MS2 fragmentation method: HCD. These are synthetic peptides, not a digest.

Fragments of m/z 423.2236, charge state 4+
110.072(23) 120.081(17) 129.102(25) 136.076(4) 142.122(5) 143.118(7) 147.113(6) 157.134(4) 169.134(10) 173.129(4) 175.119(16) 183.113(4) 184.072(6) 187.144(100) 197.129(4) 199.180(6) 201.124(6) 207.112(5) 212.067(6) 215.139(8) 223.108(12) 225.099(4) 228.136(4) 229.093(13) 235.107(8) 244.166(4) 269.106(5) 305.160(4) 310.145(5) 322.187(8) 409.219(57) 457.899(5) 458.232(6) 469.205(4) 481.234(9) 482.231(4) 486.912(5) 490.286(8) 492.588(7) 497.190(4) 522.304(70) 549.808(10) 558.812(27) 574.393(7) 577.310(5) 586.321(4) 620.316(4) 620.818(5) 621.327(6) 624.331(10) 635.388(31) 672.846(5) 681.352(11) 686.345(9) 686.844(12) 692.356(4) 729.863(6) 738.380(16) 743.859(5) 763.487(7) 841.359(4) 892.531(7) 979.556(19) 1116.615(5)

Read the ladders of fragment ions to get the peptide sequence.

The precursor has m/z 423.2236 and charge 4+, which gives a neutral mass of 1688.865 Da.

Here is the y series, read from the C-terminus and starting from water plus a proton (19.018):
y1 175.119: +156.101 = R
y2 322.187: +147.068 = F
y3 409.219: +87.032 = S
y4 522.304: +113.085 = L/I
y5 635.388: +113.084 = L/I
y6 763.487: +128.099 = K
y7 892.531: +129.044 = E
y8 979.556: +87.025 = S
y9 1116.615: +137.059 = H
Delta (MH+ - last y): 573.26 = a stretch that the mass alone does not identify

These steps get as far as [573.26]HSEKLLSFR, leaving the gaps open. L is written for L/I.

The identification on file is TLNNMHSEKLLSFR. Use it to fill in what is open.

TLNNM accounts for the 573.26 gap (calc. 573.258).
Whole peptide: calculated 1688.867 Da, measured 1688.865.

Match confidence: 99%
Fragment annotation:
H immonium	110.072
F immonium	120.081
internal LS-CO	173.129
y1	175.119
internal LS-H2O	183.113
a2	187.144
b2-H2O	197.129
internal LS	201.124
internal SF-CO	207.112
b2	215.139
internal HS	225.099
internal LN	228.136
internal NN	229.093
internal SF	235.107
internal MH	269.106
y2-NH3	305.160
y2	322.187
y3	409.219
y8 2+	490.286
y12 3+	492.588
internal NNMH	497.190
y4	522.304
y9-H2O 2+	549.808
y9 2+	558.812
y10 2+	624.331
y5	635.388
y11-NH3 2+	672.846
y11 2+	681.352
y12-NH3 2+	729.863
y12 2+	738.380
y6	763.487
y7	892.531
y8	979.556
y9	1116.615